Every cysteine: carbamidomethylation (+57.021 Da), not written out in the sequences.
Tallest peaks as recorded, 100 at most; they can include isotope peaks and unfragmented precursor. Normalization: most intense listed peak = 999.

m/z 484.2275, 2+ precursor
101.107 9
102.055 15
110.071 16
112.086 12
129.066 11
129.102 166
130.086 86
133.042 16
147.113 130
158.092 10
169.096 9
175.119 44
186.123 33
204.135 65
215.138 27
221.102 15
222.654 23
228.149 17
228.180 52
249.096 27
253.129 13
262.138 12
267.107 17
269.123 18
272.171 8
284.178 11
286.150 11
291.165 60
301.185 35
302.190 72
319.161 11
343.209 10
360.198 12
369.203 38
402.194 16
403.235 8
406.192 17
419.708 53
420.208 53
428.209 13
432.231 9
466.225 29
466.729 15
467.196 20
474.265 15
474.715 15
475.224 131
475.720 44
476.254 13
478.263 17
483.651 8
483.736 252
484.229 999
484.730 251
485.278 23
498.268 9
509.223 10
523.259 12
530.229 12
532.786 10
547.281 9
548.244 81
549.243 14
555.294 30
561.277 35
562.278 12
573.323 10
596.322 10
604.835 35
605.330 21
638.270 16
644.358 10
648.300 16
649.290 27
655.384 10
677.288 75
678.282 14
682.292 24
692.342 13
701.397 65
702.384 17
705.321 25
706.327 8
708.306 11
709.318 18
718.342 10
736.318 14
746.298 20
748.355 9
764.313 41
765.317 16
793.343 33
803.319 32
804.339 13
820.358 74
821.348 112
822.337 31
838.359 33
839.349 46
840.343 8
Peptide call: ERFDESGK (0.99)
Mods: none; Chemical formula: C40H62N12O16; Calculated mass: 966.4407 Da; Precursor error: -0.2 ppm; Matched intensity: 59%; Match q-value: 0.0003; Precursor neutral mass: 966.440 Da; Order not shown by the fragments: F3-D4
Assignments:
- Imm-K, 101.107
- a1, 102.055
- Imm-R-NH3, 112.086
- y1-H2O, 129.102
- y1-NH3, 130.086
- y1, 147.113
- y2-H2O, 186.123
- y2, 204.135
- b2-NH3, 269.123
- b2, 286.150
- y3, 291.165
- y4-H2O, 402.194
- y7²⁺, 419.708
- y4, 420.208
- prec-H2O²⁺, 475.224
- prec²⁺, 484.229
- prec²⁺ 13C, 484.730
- b4-H2O, 530.229
- b4, 548.244
- b4 13C, 549.243
- a5, 649.290
- b5, 677.288
- b6, 764.313
- b6 13C, 765.317
- a7, 793.343
- b7, 821.348

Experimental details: The sample comes from Equus caballus. The sample: material: seminal plasma. The enzyme used for digestion was trypsin. Mass spectrometer: Q Exactive HF. Fragmentation method: HCD.